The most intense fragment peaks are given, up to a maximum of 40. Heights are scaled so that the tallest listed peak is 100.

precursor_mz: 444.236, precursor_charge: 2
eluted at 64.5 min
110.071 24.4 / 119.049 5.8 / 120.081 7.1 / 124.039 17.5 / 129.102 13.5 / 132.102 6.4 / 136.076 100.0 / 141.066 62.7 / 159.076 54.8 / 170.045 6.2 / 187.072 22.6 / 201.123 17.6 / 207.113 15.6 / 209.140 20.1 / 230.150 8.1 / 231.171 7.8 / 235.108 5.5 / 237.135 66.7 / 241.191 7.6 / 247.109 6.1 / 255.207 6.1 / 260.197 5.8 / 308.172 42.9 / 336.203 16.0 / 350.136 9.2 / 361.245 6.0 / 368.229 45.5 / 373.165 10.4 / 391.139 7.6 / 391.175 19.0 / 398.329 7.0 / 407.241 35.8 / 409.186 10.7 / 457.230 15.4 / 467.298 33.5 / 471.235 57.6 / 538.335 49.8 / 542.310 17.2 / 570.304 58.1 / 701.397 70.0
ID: GEYAVHVL 50% / GEYAVHVI 50%
Observed mass: 886.457 Da
Fragment matches (best match):
132.102,y(1) +L
231.171,y(2) +V
368.229,y(3) +H
467.298,y(4) +V
538.335,y(5) +A
701.397,y(6) +Y
187.072,b(2) +GE
350.136,b(3) +Y
159.076,a(2)
207.113,YA-CO internal
209.140,VH-CO internal
235.108,YA internal
237.135,VH internal
308.172,AVH internal
336.203,VHV internal
407.241,AVHV internal
471.235,YAVH internal
110.071,immonium H
136.076,immonium Y

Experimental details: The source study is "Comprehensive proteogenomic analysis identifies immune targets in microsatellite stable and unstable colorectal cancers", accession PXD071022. The sample comes from Homo sapiens. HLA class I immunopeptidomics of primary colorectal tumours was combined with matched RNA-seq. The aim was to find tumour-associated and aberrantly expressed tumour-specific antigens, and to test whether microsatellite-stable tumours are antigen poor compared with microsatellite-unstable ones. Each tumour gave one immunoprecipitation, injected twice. Experimental condition: material: primary tumor tissue (large intestine); clinical group: colorectal adenocarcinoma; extract: HLA class I peptides (W6/32 immunoprecipitation). Enzyme: none (no digestion step). The spectra were recorded on Orbitrap Ascend.